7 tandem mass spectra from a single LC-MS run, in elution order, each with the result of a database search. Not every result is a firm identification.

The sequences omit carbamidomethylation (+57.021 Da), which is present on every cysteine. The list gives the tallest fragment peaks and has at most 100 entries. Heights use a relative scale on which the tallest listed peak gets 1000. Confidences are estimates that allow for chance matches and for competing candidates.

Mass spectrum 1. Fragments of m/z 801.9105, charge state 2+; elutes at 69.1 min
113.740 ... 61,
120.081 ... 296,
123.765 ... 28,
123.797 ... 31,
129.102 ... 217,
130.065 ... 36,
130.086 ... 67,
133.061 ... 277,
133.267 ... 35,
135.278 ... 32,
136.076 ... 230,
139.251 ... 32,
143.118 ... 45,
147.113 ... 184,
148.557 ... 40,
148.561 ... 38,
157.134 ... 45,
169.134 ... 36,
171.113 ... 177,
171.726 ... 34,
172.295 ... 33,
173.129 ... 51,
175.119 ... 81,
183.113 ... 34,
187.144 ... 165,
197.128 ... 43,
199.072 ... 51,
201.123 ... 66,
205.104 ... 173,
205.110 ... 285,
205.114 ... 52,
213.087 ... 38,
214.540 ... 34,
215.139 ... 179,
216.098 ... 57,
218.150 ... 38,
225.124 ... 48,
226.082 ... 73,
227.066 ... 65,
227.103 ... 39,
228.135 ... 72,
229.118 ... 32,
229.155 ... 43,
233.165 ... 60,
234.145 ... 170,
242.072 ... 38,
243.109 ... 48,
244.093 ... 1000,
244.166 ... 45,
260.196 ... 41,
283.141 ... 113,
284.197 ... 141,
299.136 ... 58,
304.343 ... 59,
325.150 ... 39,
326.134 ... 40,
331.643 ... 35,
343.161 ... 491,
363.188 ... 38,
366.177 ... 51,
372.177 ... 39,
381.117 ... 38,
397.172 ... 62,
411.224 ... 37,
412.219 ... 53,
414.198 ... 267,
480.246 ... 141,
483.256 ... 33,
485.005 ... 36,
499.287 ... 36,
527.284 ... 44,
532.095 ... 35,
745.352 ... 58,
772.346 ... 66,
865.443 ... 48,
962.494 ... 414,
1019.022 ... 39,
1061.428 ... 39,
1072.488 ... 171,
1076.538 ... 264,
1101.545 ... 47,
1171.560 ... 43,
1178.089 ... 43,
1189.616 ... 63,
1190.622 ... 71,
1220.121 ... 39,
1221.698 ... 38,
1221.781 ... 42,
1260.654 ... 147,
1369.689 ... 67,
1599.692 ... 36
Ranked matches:
- N(deam)QVALNPANTVFDAK 50%
- NQ(deam)VALNPANTVFDAK 45%
Too few site-determining ions to place the modification firmly.
Observed mass: 1601.806 Da
Peak labels, taking the likeliest candidate: [(244.093, "b2+"), (343.161, "b3+"), (962.494, "y9+"), (120.081, "immonium F"), (414.198, "b4+"), (1076.538, "y10+"), (129.102, "y1-H2O+"), (147.113, "y1+"), (171.113, "int(VA)"), (1260.654, "y12+"), (480.246, "y4+"), (284.197, "int(VAL)"), (283.141, "int(NPA)"), (226.082, "b2-H2O+"), (228.135, "int(QV)"), (1190.622, "y11+ isotope"), (130.086, "y1-NH3+"), (201.123, "y2-NH3+"), (227.066, "b2-NH3+"), (1189.616, "y11+"), (397.172, "b4-NH3+"), (216.098, "a2+"), (865.443, "y8+"), (143.118, "int(VA-CO)"), (527.284, "b5+"), (326.134, "b3-NH3+"), (325.150, "b3-H2O+"), (218.150, "y2+"), (499.287, "a5+"), (483.256, "int(PANTV)")]

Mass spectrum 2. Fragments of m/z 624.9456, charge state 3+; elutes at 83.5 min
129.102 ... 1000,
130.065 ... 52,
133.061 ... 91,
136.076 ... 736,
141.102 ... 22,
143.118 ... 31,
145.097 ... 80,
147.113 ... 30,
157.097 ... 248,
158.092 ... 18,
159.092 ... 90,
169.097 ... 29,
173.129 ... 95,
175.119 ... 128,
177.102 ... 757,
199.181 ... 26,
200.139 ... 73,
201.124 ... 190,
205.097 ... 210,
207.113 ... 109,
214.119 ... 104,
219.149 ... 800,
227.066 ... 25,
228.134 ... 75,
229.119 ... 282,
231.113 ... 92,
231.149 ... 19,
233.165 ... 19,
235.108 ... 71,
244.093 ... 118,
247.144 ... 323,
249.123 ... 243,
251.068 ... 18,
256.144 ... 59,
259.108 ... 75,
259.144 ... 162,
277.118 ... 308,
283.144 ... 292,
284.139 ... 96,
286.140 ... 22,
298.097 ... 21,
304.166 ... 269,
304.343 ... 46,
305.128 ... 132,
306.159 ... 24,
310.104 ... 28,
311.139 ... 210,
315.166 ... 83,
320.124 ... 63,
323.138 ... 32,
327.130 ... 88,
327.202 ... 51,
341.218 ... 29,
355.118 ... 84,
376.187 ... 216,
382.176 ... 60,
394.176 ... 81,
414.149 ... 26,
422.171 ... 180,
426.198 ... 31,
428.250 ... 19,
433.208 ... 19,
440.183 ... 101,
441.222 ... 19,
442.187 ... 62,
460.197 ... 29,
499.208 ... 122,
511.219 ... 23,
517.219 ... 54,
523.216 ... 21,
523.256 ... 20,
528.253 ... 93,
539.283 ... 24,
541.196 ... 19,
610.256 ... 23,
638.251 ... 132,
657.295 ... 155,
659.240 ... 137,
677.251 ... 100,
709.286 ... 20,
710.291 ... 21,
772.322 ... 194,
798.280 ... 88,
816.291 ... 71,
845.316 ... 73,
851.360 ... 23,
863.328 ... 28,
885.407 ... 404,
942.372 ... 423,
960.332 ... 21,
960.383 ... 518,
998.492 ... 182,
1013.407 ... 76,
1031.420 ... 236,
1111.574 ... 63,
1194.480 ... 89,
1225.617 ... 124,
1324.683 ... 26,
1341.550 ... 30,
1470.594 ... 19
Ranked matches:
- GVFVEFYAPWCGH(ox)CK 75%
- none of these 25%
Observed mass: 1871.815 Da
Peak labels: [(129.102, "a2+"), (136.076, "immonium Y"), (960.383, "y7+"), (304.166, "b3+"), (157.097, "b2+"), (1031.420, "y8+"), (376.187, "int(FVE)"), (422.171, "int(EFY-H2O)"), (499.208, "y4-H2O+"), (440.183, "int(EFY)"), (677.251, "y5+"), (159.092, "immonium W"), (1194.480, "y9+"), (442.187, "y3-H2O+"), (382.176, "int(FYA)"), (517.219, "y4+"), (147.113, "y1+"), (1341.550, "y10+"), (460.197, "y3+"), (863.328, "y6+"), (511.219, "int(EFYA)"), (523.256, "int(FVEF)"), (1470.594, "y11+")]

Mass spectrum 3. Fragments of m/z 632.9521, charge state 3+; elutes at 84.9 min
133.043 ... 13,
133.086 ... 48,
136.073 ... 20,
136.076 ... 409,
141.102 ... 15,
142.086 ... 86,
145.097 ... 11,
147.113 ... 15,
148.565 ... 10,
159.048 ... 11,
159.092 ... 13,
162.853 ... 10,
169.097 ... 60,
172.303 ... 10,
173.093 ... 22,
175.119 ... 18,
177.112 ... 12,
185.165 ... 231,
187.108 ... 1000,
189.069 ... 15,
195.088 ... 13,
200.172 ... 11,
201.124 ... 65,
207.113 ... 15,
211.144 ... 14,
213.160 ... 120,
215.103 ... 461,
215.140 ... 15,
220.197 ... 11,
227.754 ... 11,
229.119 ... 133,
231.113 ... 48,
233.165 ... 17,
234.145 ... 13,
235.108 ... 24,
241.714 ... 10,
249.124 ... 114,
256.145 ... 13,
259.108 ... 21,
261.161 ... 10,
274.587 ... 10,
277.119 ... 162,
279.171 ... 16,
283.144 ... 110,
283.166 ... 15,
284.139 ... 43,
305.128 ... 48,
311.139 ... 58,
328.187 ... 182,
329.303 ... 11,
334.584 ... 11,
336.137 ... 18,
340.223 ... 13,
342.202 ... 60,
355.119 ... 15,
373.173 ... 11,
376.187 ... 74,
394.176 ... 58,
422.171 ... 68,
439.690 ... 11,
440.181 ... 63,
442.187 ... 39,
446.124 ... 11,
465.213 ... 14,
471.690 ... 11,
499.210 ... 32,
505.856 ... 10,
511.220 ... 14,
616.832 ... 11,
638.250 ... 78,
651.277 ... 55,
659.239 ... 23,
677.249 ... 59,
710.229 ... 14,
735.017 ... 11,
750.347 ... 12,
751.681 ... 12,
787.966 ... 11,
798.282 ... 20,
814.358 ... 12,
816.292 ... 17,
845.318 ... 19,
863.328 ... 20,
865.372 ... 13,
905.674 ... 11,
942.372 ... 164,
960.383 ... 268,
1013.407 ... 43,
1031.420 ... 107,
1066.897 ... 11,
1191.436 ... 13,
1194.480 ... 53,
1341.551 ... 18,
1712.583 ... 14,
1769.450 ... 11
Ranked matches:
- DVLVEFYAPWCGH(ox)CK 75%
- none of these 25%
Observed mass: 1895.834 Da
Peak labels: [(187.108, "a2+"), (215.103, "b2+"), (136.076, "immonium Y"), (960.383, "y7+"), (185.165, "int(VL-CO)"), (328.187, "b3+"), (277.119, "int(EF)"), (229.119, "int(VE)"), (213.160, "int(VL)"), (249.124, "int(EF-CO)"), (283.144, "int(FY-CO)"), (1031.420, "y8+"), (376.187, "int(VEF)"), (422.171, "int(EFY-H2O)"), (201.124, "int(VE-CO)"), (440.181, "int(EFY)"), (169.097, "int(AP)"), (342.202, "int(LVE)"), (677.249, "y5+"), (311.139, "int(FY)"), (1194.480, "y9+"), (284.139, "int(PW)"), (442.187, "y3-H2O+"), (499.210, "y4-H2O+"), (235.108, "int(YA)"), (259.108, "int(EF-H2O)"), (863.328, "y6+"), (1341.551, "y10+"), (141.102, "int(AP-CO)"), (207.113, "int(YA-CO)"), (147.113, "y1+"), (511.220, "int(EFYA)"), (133.043, "immonium C(cam)"), (256.145, "int(PW-CO)"), (159.092, "immonium W")]

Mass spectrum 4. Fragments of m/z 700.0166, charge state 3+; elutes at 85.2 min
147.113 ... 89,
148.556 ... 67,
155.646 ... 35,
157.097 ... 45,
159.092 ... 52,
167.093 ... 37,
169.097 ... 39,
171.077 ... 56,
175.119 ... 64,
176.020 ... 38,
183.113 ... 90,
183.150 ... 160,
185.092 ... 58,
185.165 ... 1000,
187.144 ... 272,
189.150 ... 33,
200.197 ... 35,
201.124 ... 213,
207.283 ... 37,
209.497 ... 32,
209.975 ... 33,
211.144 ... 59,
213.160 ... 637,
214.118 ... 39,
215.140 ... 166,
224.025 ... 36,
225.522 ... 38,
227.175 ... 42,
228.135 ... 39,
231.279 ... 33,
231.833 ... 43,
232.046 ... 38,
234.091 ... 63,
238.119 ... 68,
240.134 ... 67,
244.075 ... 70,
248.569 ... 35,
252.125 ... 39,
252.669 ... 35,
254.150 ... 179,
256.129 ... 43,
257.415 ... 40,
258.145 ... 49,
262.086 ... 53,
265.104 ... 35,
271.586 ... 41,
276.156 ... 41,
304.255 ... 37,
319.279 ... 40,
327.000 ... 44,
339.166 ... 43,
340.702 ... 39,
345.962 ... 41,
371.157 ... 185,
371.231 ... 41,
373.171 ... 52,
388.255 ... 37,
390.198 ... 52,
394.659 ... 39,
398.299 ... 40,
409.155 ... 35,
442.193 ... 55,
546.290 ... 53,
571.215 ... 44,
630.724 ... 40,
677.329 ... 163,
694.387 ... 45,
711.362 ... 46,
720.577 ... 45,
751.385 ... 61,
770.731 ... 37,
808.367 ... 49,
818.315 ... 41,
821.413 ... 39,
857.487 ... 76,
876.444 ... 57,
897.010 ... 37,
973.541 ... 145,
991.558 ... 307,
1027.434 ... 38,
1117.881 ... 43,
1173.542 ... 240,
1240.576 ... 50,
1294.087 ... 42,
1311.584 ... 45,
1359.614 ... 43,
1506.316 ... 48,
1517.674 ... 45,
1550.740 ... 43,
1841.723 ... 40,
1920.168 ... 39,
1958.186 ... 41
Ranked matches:
- VIISAPSADAPMFVMGVNEK + a sodium ion in place of a proton (+21.982 Da) (site open) 40%
- none of these 60%
Observed mass: 2097.028 Da
Peak labels: [(185.165, "a2+"), (213.160, "b2+"), (677.329, "y6+"), (147.113, "y1+"), (238.119, "int(SAP-H2O)"), (876.444, "b9+"), (546.290, "y5+"), (390.198, "y3+"), (373.171, "y3-NH3+"), (258.145, "y2-H2O+"), (1517.674, "y14+"), (1359.614, "y12+"), (256.129, "int(SAP)"), (339.166, "y6++"), (276.156, "y2+")]

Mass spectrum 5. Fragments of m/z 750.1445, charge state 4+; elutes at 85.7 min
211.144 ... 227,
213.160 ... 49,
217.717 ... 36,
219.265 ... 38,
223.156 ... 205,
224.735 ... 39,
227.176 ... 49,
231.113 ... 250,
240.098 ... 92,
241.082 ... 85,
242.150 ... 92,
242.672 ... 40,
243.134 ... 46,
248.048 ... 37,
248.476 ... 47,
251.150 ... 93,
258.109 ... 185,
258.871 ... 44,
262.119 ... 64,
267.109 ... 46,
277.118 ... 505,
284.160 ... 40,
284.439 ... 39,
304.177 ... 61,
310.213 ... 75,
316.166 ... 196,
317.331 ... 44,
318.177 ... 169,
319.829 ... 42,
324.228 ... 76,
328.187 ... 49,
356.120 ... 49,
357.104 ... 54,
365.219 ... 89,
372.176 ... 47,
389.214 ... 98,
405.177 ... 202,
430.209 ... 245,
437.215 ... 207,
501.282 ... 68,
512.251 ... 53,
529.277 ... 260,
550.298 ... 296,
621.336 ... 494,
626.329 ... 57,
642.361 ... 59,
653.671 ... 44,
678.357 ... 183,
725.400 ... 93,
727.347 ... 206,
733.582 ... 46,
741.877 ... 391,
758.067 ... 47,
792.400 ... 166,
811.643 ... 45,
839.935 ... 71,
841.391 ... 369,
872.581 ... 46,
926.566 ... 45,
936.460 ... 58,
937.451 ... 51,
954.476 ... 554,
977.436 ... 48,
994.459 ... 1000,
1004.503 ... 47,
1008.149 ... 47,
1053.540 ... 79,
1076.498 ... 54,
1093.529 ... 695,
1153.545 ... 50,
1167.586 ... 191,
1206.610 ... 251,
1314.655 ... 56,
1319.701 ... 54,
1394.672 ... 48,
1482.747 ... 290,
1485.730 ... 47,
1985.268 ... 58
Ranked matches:
- HIADLAGNSN(deam)VILPVPAFNVINGGSHAGNK 90%
Mass error: +0.7 ppm | Observed mass: 2996.549 Da | Order taken from the database: H1-I2, A3-D4, S9-N10, P14-V15, P16-A17, G23-H26, G28-K30
Peak labels: [(994.459, "b10+"), (1093.529, "b11+"), (954.476, "y10+"), (621.336, "b6+"), (741.877, "y15++"), (841.391, "y9+"), (550.298, "b5+"), (1482.747, "y15+"), (529.277, "int(PAFNV)"), (1206.610, "b12+"), (430.209, "int(PAFN)"), (211.144, "int(LP)"), (437.215, "b4+"), (727.347, "y8+"), (223.156, "a2+"), (316.166, "int(PAF)"), (1167.586, "y12+"), (678.357, "b7+"), (318.177, "y3+"), (792.400, "b8+"), (389.214, "y4+"), (251.150, "b2+"), (242.150, "int(LAG)"), (365.219, "int(PVPA)"), (1053.540, "y11+"), (324.228, "int(ILP)"), (310.213, "int(LPV)"), (839.935, "y17++"), (262.119, "int(FN)"), (304.177, "b3-H2O+"), (642.361, "int(PAFNVI)"), (936.460, "y10-H2O+"), (626.329, "int(PVPAFN)"), (1314.655, "y13+"), (1319.701, "b13+"), (1076.498, "b11-NH3+"), (937.451, "y10-NH3+"), (328.187, "int(N(deam)VI)"), (213.160, "int(VI)"), (227.176, "int(IL)"), (977.436, "b10-NH3+")]

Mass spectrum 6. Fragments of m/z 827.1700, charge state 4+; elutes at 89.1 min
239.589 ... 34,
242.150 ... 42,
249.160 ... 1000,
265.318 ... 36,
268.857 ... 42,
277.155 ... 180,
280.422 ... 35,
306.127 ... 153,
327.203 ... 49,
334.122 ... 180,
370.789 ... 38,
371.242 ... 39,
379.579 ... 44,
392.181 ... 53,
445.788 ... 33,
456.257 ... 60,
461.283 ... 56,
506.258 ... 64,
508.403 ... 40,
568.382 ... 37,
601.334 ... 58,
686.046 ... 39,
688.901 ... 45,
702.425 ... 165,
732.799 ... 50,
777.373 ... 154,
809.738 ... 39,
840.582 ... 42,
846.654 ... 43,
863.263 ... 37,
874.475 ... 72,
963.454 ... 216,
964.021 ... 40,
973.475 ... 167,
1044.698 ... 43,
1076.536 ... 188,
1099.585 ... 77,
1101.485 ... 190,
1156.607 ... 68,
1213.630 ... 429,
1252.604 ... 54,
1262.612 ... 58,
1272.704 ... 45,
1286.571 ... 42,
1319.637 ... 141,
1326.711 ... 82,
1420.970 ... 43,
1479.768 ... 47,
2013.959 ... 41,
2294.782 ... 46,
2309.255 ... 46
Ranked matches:
- YLDDDTIYHLQ(deam)PSGLFVIGGPQGDAGLTGRK isolated at M+1 75%
- YLDDDTIYHLQPSGLFVIGGPQGDAGLTGRK isolated at M+2 15%
Deamidation and a 13C precursor both add about 1 Da.
Observed mass: 3304.651 Da (M+1 peak)
Peak labels, taking the likeliest candidate: [(249.160, "a2+"), (1213.630, "y13+"), (277.155, "b2+"), (702.425, "y7+"), (1326.711, "y14+"), (1099.585, "y11+"), (874.475, "y9+"), (1156.607, "y12+"), (601.334, "int(PSGLFV)"), (461.283, "y4+"), (392.181, "b3+"), (327.203, "int(VIGG)"), (242.150, "int(AGL)"), (964.021, "y20++")]

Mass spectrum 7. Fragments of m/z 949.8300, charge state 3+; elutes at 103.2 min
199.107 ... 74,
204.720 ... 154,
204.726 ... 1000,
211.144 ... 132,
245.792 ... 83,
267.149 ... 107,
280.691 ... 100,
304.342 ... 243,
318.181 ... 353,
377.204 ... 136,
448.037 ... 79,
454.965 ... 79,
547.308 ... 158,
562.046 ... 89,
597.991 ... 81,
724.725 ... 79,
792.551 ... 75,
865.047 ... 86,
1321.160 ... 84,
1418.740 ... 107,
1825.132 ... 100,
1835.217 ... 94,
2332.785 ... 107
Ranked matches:
- GLFFFDNSFRPVPLEQQYIGITEK isolated at M+2 60%
- none of these 40%
Observed mass: 2846.468 Da (M+2 peak)
Peak labels: [(318.181, "b3+"), (547.308, "y5+"), (377.204, "y3+"), (1418.740, "y12+")]

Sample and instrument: Digestion of the proteins employed trypsin. Recorded on Q Exactive.